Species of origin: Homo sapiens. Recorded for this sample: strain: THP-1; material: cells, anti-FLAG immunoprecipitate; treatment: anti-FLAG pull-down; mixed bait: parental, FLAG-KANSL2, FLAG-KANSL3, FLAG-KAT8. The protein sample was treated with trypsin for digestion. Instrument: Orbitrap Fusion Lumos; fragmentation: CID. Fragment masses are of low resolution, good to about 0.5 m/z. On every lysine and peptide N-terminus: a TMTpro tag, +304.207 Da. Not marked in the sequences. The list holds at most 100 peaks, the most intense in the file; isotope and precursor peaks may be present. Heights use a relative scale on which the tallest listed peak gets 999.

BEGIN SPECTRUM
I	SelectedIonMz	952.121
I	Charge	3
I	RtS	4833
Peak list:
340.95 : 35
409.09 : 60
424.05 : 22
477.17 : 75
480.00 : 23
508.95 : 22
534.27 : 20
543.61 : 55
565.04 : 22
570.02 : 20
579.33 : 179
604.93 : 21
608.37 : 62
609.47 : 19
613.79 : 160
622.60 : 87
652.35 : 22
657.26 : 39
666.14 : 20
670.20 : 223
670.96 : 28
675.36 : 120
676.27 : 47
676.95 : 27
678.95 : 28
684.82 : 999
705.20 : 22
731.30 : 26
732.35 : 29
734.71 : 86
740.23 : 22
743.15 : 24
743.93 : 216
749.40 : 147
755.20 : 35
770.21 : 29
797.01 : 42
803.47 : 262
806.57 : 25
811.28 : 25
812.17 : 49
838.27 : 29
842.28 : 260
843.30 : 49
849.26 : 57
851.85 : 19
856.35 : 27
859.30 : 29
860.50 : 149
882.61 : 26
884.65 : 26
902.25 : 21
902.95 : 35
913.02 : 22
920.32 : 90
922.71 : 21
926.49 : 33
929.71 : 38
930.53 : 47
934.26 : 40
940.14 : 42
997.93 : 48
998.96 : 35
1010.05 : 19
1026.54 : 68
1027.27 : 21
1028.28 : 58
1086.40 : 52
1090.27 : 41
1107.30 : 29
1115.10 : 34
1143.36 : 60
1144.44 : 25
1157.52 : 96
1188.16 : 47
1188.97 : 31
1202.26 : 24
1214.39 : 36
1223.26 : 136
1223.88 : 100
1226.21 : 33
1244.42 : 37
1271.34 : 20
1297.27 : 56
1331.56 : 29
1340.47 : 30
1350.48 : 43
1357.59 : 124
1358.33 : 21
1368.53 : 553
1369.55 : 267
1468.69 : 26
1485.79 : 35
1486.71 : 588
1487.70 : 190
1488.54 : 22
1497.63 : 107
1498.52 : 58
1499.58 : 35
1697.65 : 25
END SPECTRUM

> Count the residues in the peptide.
The peptide is 26 residues long.

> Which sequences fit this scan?
* GDPTGAGPEASLEPGADSVSM(ox)QAFSR (0.99)

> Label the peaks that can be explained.
  409.09 y3
  608.37 y5
  755.20 y6
  842.28 y7
  1143.36 y10
  1368.53 y13
  684.82 y13^2
  1497.63 y14
  749.40 y14^2
  1697.65 y16
  1026.54 y20^2
  477.17 b2
  675.36 b4
  732.35 b5
  803.47 b6
  860.50 b7
  1086.40 b9
  1157.52 b10
  579.33 b10^2
  1357.59 b12
  1486.71 b13
  743.93 b13^2
  1188.16 b22^2
  1223.26 b23^2
  734.71 b13-H2O^2
  609.47 y5 isotope
  676.27 b4 isotope
  843.30 y7 isotope
  1144.44 y10 isotope
  1369.55 y13 isotope
  1487.70 b13 isotope
  1498.52 y14 isotope

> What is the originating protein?
RNA-binding protein 10 (RBM10, P98175), residues 473 to 498.

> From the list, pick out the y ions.
y3, y5, y6, y7, y10, y13, y14, y16 and y20.